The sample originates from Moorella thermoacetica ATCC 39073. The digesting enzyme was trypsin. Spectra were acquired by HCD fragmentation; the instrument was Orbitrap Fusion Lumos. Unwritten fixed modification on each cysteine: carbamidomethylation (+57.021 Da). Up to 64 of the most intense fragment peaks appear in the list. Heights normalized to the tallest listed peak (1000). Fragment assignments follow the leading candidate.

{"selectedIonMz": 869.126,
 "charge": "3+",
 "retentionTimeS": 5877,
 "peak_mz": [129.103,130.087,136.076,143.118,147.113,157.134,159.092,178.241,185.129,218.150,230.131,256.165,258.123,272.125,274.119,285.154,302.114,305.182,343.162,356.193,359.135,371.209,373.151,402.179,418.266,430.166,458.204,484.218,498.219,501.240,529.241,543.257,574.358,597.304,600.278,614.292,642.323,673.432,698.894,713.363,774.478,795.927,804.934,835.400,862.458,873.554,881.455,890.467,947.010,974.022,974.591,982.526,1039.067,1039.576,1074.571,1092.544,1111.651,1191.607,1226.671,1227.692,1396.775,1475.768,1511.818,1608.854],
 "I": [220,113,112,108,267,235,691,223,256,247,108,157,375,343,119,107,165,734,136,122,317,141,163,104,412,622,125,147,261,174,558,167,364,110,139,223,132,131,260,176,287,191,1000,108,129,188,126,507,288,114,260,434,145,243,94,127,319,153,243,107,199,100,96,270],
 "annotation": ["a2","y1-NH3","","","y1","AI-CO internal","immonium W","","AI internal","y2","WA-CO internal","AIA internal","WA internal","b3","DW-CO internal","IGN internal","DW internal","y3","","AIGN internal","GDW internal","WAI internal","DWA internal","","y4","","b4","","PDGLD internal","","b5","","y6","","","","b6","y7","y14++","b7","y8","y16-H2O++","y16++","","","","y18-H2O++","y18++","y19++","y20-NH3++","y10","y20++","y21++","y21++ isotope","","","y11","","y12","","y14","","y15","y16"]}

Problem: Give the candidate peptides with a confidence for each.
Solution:
1. VGDWAIAIGNPDGLDHTVTVGVISAK	0.99

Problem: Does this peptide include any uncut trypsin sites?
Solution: The peptide contains none.

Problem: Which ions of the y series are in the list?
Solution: y1, y2, y3, y4, y6, y7, y8, y10, y11, y12, y14, y15, y16, y18, y19, y20 and y21.